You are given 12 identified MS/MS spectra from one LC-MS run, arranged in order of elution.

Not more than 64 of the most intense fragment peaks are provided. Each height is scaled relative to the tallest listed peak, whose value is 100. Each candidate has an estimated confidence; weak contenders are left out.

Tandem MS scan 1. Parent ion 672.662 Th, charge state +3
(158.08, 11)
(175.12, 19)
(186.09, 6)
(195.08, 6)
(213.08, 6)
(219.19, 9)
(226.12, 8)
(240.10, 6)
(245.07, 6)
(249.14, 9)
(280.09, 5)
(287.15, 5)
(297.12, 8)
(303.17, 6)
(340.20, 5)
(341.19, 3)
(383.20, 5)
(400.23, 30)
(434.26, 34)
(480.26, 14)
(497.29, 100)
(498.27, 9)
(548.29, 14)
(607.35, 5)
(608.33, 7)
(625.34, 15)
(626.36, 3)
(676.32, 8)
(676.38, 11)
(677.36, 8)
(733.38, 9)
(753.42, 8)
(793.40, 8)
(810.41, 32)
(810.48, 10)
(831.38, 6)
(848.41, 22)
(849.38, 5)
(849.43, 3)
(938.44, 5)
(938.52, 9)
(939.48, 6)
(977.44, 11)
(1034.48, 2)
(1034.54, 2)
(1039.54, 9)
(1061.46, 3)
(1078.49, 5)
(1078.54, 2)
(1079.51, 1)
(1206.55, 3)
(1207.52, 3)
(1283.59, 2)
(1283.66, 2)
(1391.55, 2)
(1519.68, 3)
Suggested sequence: [iTRAQ8plex]-ENQGDETQGQQPPQR (confidence 99%)
Order taken from the database: Q3-G4, G9-Q10
Ions assigned:
| m/z | ion |
|---|---|
| 175.12 | y1 +R |
| 303.17 | y2 +Q |
| 400.23 | y3 +P |
| 497.29 | y4 +P |
| 249.14 | y4^2 |
| 625.34 | y5 +Q |
| 810.41 | y7 +GQ |
| 1039.54 | y9 +TQ |
| 1283.59 | y11 +DE |
| 434.26 | b1 +[iTRAQ8plex]-E |
| 548.29 | b2 +N |
| 733.38 | b4 +QG |
| 848.41 | b5 +D |
| 977.44 | b6 +E |
| 1078.49 | b7 +T |
| 1206.55 | b8 +Q |
| 1519.68 | b11 +GQQ |
| 480.26 | y4-NH3 |
| 608.33 | y5-NH3 |
| 793.40 | y7-NH3 |
| 831.38 | b5-NH3 |
| 1061.46 | b7-NH3 |
| 226.12 | internal QP |
| 245.07 | internal DE |

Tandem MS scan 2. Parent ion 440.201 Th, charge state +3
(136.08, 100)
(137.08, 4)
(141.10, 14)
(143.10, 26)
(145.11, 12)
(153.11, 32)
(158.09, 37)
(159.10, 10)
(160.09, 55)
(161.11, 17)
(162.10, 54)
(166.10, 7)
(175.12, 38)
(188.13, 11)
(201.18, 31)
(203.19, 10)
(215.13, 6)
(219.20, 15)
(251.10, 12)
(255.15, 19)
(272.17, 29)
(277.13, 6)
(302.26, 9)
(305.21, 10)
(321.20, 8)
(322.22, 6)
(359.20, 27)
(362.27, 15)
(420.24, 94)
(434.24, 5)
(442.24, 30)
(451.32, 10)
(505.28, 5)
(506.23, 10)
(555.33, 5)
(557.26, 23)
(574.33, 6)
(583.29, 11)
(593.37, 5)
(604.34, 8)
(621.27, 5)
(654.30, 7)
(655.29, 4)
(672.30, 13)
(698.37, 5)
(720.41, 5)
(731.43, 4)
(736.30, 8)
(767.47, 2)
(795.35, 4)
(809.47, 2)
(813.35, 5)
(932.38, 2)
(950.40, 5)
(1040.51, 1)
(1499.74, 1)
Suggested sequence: [iTRAQ8plex]-DYDDM[Oxidation]SPR (confidence 99%)
Order taken from the database: none
Ions assigned:
| m/z | ion |
|---|---|
| 175.12 | y1 +R |
| 272.17 | y2 +P |
| 359.20 | y3 +S |
| 506.23 | y4 +M[Oxidation] |
| 621.27 | y5 +D |
| 736.30 | y6 +D |
| 420.24 | b1 +[iTRAQ8plex]-D |
| 583.29 | b2 +Y |
| 813.35 | b4 +DD |
| 255.15 | y2-NH3 |
| 557.26 | y5-CH4SO |
| 795.35 | b4-H2O |
| 136.08 | imm. Y |
| 305.21 | tag ion |

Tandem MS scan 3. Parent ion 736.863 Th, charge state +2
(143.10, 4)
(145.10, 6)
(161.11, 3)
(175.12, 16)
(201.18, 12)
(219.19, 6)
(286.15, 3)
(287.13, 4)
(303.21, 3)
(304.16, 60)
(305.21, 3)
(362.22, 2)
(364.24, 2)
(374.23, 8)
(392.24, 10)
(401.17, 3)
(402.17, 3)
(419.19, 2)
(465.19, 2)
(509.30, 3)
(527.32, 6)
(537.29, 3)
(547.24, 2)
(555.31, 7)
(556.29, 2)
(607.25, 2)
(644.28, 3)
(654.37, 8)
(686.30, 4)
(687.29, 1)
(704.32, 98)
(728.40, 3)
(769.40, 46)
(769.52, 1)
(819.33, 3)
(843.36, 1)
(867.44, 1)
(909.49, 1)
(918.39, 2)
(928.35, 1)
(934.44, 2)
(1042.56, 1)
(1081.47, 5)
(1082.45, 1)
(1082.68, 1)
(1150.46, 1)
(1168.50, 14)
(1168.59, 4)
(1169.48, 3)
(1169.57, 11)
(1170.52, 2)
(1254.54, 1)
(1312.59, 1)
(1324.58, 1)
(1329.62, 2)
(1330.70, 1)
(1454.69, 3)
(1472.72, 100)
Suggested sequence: [iTRAQ8plex]-SYVDPSTDER (confidence 99%)
Order taken from the database: P5-T7
Ions assigned:
| m/z | ion |
|---|---|
| 175.12 | y1 +R |
| 304.16 | y2 +E |
| 419.19 | y3 +D |
| 704.32 | y6 +PST |
| 819.33 | y7 +D |
| 1081.47 | y9 +YV |
| 392.24 | b1 +[iTRAQ8plex]-S |
| 555.31 | b2 +Y |
| 654.37 | b3 +V |
| 769.40 | b4 +D |
| 1169.57 | b8 |
| 286.15 | y2-H2O |
| 287.13 | y2-NH3 |
| 401.17 | y3-H2O |
| 402.17 | y3-NH3 |
| 686.30 | y6-H2O |
| 687.29 | y6-NH3 |
| 537.29 | b2-H2O |
| 527.32 | a2 |

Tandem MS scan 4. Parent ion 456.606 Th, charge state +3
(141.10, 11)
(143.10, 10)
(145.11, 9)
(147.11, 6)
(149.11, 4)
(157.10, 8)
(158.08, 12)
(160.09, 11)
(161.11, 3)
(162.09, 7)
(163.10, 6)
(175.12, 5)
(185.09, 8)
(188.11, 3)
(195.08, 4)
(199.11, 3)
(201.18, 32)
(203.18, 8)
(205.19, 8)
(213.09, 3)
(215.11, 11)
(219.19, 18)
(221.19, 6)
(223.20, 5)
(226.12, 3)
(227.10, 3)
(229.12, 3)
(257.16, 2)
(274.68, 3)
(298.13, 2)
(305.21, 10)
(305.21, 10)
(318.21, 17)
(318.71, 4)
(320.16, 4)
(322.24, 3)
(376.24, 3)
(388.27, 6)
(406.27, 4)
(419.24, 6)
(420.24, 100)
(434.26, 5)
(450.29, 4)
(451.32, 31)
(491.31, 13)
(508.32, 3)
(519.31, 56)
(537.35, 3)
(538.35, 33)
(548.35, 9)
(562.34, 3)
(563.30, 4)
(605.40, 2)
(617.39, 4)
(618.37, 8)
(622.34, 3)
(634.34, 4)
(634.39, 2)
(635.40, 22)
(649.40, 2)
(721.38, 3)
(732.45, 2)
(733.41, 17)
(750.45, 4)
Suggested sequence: [iTRAQ8plex]-DVVDPSK[iTRAQ8plex] (confidence 98%)
Order taken from the database: none
Ions assigned:
| m/z | ion |
|---|---|
| 451.32 | y1 +K[iTRAQ8plex] |
| 538.35 | y2 +S |
| 635.40 | y3 +P |
| 318.21 | y3^2 |
| 420.24 | b1 +[iTRAQ8plex]-D |
| 519.31 | b2 +V |
| 618.37 | b3 +V |
| 733.41 | b4 +D |
| 617.39 | y3-H2O |
| 491.31 | a2 |
| 157.10 | internal PS-CO |
| 185.09 | internal PS |
| 305.21 | tag ion |

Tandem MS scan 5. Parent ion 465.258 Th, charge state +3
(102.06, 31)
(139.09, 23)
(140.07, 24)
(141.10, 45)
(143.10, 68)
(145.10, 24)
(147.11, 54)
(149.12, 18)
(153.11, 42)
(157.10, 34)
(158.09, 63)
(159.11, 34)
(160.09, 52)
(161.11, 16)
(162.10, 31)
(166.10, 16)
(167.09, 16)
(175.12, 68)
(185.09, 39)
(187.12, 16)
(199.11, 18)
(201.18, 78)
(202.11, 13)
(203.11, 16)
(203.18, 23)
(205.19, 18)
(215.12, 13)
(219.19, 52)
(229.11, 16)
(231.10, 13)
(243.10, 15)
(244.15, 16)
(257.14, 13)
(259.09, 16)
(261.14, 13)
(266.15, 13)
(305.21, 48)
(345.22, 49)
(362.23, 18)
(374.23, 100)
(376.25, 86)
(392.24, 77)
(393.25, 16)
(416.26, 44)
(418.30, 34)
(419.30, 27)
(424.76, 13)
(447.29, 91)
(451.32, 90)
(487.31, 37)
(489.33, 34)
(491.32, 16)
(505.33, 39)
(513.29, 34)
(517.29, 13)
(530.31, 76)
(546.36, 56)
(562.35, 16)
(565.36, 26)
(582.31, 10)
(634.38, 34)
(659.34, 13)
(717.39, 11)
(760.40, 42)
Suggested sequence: [iTRAQ8plex]-SLETENAGLR (confidence 99%)
Order taken from the database: G8-L9
Ions assigned:
| m/z | ion |
|---|---|
| 175.12 | y1 +R |
| 345.22 | y3 +GL |
| 416.26 | y4 +A |
| 530.31 | y5 +N |
| 659.34 | y6 +E |
| 760.40 | y7 +T |
| 392.24 | b1 +[iTRAQ8plex]-S |
| 505.33 | b2 +L |
| 634.38 | b3 +E |
| 158.09 | y1-NH3 |
| 513.29 | y5-NH3 |
| 257.14 | y5-NH3^2 |
| 487.31 | b2-H2O |
| 305.21 | tag ion |

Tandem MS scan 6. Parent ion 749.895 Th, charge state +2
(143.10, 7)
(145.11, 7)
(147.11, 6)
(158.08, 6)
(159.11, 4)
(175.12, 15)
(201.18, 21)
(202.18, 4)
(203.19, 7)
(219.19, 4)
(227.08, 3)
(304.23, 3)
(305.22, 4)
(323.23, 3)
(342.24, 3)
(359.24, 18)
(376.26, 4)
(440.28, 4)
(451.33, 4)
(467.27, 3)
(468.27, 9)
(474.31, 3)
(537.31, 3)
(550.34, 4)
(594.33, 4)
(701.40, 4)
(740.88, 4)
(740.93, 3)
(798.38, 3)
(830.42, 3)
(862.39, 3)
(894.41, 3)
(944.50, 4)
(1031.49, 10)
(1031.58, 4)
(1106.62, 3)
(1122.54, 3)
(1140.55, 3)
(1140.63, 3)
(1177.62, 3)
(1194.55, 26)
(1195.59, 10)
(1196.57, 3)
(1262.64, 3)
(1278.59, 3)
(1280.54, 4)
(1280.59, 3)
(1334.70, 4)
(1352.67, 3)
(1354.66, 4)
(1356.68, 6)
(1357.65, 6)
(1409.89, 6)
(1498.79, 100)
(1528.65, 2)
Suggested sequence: [iTRAQ8plex]-YSNENLDLAR (confidence 90%)
Order taken from the database: Y1-N3, N5-D7, L8-A9
Ions assigned:
| m/z | ion |
|---|---|
| 175.12 | y1 +R |
| 359.24 | y3 +LA |
| 701.40 | y6 +NLD |
| 830.42 | y7 +E |
| 798.38 | b4 |
| 1140.55 | b7 +NLD |
| 1122.54 | b7-H2O |
| 440.28 | a1 |
| 740.88 | precursor-H2O^2 |
| 1498.79 | precursor |

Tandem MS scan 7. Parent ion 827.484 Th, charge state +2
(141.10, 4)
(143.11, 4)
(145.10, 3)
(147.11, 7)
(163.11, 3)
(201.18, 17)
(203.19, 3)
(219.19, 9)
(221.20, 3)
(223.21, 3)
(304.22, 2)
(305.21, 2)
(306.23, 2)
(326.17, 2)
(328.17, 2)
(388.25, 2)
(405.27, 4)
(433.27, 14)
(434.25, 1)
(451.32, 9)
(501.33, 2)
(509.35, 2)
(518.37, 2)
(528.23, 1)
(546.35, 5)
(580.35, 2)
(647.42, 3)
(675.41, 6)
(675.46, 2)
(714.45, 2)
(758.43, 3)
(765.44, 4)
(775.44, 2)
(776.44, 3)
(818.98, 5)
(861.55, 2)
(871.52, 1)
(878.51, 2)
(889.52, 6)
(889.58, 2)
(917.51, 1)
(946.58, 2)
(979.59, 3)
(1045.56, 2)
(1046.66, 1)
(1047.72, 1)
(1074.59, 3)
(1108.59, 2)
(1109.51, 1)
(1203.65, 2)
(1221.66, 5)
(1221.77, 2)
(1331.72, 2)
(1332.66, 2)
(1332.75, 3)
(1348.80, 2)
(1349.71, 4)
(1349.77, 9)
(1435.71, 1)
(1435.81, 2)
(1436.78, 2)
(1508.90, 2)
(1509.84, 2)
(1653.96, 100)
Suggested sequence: [iTRAQ8plex]-QLETLGQEK[iTRAQ8plex] (confidence 99%)
Order taken from the database: G6-Q7
Ions assigned:
| m/z | ion |
|---|---|
| 451.32 | y1 +K[iTRAQ8plex] |
| 580.35 | y2 +E |
| 765.44 | y4 +GQ |
| 878.51 | y5 +L |
| 979.59 | y6 +T |
| 1108.59 | y7 +E |
| 433.27 | b1 +[iTRAQ8plex]-Q |
| 546.35 | b2 +L |
| 675.41 | b3 +E |
| 776.44 | b4 +T |
| 889.52 | b5 +L |
| 1074.59 | b7 +GQ |
| 1203.65 | b8 +E |
| 758.43 | b4-H2O |
| 871.52 | b5-H2O |
| 405.27 | a1 |
| 818.98 | precursor-NH3^2 |
| 1653.96 | precursor |
| 305.21 | tag ion |

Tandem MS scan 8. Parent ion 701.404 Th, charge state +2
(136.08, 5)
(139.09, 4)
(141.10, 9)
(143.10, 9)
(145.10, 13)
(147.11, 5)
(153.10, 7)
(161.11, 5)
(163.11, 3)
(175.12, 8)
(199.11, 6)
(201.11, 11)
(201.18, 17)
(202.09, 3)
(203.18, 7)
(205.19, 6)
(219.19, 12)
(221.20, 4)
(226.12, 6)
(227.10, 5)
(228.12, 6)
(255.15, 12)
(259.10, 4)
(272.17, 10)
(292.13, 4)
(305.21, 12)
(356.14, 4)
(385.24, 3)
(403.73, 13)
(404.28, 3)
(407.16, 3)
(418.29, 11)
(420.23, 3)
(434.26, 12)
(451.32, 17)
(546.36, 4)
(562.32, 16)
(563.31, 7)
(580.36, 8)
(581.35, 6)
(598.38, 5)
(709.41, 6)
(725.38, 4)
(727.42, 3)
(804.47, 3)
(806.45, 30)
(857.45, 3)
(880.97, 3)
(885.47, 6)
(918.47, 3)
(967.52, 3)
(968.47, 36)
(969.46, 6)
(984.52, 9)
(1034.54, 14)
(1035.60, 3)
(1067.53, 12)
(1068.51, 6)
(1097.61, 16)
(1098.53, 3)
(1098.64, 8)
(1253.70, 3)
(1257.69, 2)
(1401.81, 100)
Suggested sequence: [iTRAQ8plex]-IQEENVIPR (confidence 90%)
Order taken from the database: V6-I7
Ions assigned:
| m/z | ion |
|---|---|
| 175.12 | y1 +R |
| 272.17 | y2 +P |
| 598.38 | y5 +NVI |
| 727.42 | y6 +E |
| 984.52 | y8 +QE |
| 418.29 | b1 +[iTRAQ8plex]-I |
| 546.36 | b2 +Q |
| 918.47 | b5 +EEN |
| 255.15 | y2-NH3 |
| 581.35 | y5-NH3 |
| 709.41 | y6-H2O |
| 1401.81 | precursor |
| 305.21 | tag ion |

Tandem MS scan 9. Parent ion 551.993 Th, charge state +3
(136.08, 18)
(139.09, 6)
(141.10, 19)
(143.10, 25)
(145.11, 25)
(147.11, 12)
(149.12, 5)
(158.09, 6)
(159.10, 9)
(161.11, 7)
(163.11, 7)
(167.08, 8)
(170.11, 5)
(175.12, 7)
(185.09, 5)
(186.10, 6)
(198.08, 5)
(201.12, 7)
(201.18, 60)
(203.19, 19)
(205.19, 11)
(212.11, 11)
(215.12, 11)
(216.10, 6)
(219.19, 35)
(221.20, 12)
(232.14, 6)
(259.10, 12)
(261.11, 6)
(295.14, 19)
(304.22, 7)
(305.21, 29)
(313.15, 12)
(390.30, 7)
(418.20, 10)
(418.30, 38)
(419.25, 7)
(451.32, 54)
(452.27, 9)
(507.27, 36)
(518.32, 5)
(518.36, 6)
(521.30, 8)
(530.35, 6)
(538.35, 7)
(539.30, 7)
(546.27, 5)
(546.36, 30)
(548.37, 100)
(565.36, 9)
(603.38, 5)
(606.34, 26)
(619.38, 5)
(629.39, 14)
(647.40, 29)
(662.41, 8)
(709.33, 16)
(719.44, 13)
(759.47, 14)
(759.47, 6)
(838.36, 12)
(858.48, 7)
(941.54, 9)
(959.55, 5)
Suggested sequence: [iTRAQ8plex]-LQTPNTFPK[iTRAQ8plex] (confidence 90%)
Order taken from the database: P4-T6
Ions assigned:
| m/z | ion |
|---|---|
| 451.32 | y1 +K[iTRAQ8plex] |
| 548.37 | y2 +P |
| 418.30 | b1 +[iTRAQ8plex]-L |
| 546.36 | b2 +Q |
| 647.40 | b3 +T |
| 959.55 | b6 +PNT |
| 629.39 | b3-H2O |
| 941.54 | b6-H2O |
| 390.30 | a1 |
| 518.36 | a2 |
| 313.15 | internal TPN |

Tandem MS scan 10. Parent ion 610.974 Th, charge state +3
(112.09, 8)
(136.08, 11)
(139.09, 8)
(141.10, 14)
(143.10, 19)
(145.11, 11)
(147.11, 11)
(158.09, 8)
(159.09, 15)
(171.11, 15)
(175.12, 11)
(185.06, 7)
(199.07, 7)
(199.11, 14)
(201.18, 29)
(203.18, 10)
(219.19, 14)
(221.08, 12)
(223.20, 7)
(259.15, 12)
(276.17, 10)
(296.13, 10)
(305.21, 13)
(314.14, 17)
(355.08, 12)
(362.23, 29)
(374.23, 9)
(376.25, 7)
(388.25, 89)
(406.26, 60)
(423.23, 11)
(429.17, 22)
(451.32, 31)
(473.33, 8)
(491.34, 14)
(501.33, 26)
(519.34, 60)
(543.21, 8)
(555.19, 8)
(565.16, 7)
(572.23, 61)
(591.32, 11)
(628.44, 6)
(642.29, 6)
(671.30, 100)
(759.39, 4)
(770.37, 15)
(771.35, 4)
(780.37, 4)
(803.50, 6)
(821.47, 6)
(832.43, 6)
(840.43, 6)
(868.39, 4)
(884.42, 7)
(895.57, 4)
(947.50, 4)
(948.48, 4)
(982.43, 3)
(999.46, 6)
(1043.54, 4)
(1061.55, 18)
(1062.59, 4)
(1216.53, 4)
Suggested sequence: [iTRAQ8plex]-TIPTDDNVVC[Methylthio]FTR (confidence 99%)
Order taken from the database: P3-D6, T12-R13
Ions assigned:
| m/z | ion |
|---|---|
| 276.17 | y2 +TR |
| 423.23 | y3 +F |
| 572.23 | y4 +C[Methylthio] |
| 671.30 | y5 +V |
| 770.37 | y6 +V |
| 884.42 | y7 +N |
| 406.26 | b1 +[iTRAQ8plex]-T |
| 519.34 | b2 +I |
| 947.50 | b6 |
| 1061.55 | b7 +N |
| 158.09 | y1-NH3 |
| 982.43 | y8-NH3 |
| 501.33 | b2-H2O |
| 1043.54 | b7-H2O |
| 491.34 | a2 |
| 171.11 | internal PT-CO |
| 199.11 | internal PT |
| 314.14 | internal PTD |
| 112.09 | imm. R-NH3 |
| 305.21 | tag ion |

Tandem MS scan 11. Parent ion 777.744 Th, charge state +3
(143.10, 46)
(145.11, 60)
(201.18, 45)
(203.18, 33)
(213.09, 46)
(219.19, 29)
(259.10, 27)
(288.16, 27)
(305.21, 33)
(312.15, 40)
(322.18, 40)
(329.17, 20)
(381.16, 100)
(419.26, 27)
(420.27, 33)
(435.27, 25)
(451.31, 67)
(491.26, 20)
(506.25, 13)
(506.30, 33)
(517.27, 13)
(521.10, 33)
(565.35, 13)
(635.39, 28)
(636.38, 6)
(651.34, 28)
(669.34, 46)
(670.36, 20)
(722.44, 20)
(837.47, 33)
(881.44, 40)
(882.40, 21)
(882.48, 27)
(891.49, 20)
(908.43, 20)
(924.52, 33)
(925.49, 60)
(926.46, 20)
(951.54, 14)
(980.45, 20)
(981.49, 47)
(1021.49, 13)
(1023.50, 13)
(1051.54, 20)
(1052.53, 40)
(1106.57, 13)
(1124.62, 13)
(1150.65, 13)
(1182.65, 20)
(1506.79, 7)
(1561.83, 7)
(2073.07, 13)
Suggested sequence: [iTRAQ8plex]-NSYPDVAVGSLSDSVTIFR (confidence 90%)
Order taken from the database: P4-D5, V6-A7, V8-S14, V15-T16, F18-R19
Ions assigned:
| m/z | ion |
|---|---|
| 322.18 | y2 +FR |
| 435.27 | y3 +I |
| 635.39 | y5 +VT |
| 419.26 | b1 +[iTRAQ8plex]-N |
| 506.30 | b2 +S |
| 669.34 | b3 +Y |
| 881.44 | b5 +PD |
| 1051.54 | b7 +VA |
| 1106.57 | y10-H2O |
| 651.34 | b3-H2O |

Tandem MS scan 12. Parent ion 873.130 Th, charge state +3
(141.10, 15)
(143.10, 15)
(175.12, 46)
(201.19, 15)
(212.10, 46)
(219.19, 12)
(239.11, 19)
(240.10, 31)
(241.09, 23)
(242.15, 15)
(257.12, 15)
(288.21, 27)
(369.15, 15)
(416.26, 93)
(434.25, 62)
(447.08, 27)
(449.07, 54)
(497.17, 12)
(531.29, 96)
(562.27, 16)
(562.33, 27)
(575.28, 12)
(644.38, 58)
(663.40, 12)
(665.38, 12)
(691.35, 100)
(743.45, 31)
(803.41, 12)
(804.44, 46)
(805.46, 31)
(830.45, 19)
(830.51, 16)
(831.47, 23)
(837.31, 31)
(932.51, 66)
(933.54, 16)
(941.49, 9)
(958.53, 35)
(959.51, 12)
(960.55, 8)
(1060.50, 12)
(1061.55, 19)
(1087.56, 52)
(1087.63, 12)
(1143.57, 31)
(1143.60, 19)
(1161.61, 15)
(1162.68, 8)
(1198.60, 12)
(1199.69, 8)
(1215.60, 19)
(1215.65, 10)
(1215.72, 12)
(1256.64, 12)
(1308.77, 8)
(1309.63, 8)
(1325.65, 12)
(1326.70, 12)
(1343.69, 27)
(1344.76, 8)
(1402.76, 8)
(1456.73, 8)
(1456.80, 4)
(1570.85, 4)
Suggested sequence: [iTRAQ8plex]-EQELQQTLQQEQSVLDQLR (confidence 99%)
Order taken from the database: Q2-E3, Q6-T7, Q12-S13
Ions assigned:
| m/z | ion |
|---|---|
| 175.12 | y1 +R |
| 288.21 | y2 +L |
| 416.26 | y3 +Q |
| 531.29 | y4 +D |
| 644.38 | y5 +L |
| 743.45 | y6 +V |
| 958.53 | y8 +QS |
| 1087.56 | y9 +E |
| 1215.65 | y10 +Q |
| 1343.69 | y11 +Q |
| 1456.80 | y12 +L |
| 434.25 | b1 +[iTRAQ8plex]-E |
| 691.35 | b3 +QE |
| 804.44 | b4 +L |
| 932.51 | b5 +Q |
| 1161.61 | b7 +QT |
| 1402.76 | b9 +LQ |
| 941.49 | y8-NH3 |
| 1198.60 | y10-NH3 |
| 1325.65 | y11-H2O |
| 1143.60 | b7-H2O |

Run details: Source organism: Homo sapiens. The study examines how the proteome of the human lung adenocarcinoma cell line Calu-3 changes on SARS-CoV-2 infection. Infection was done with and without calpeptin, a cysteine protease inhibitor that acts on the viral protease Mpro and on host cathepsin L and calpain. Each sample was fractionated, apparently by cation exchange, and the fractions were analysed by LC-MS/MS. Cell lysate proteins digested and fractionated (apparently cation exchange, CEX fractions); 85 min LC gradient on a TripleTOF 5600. Proteolytic enzyme: trypsin. Analysis was carried out on TripleTOF 5600.